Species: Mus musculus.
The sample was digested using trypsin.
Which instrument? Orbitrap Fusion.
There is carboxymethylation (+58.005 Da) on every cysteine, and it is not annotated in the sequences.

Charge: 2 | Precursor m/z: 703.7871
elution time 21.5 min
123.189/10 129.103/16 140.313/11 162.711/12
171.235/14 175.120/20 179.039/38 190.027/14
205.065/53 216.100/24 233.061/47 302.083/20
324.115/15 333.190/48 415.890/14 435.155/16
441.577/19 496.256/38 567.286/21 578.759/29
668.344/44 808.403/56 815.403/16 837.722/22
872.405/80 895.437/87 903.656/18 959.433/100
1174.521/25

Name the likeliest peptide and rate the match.
CASQSGM(+15.99)TAYGTR [firm, 99%]

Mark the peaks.
175.120 y1, 205.065 a2, 216.100 SQ internal, 233.061 b2, 302.083 b3-H2O, 333.190 y3, 496.256 y4, 567.286 y5, 578.759 y11-H2O²⁺, 668.344 y6, 808.403 y8-CH4SO, 872.405 y8, 895.437 y9-CH4SO, 959.433 y9, 1174.521 y11

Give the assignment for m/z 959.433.
m/z 959.433 = y9; the last 9 residues (SGMTAYGTR), charge 1+.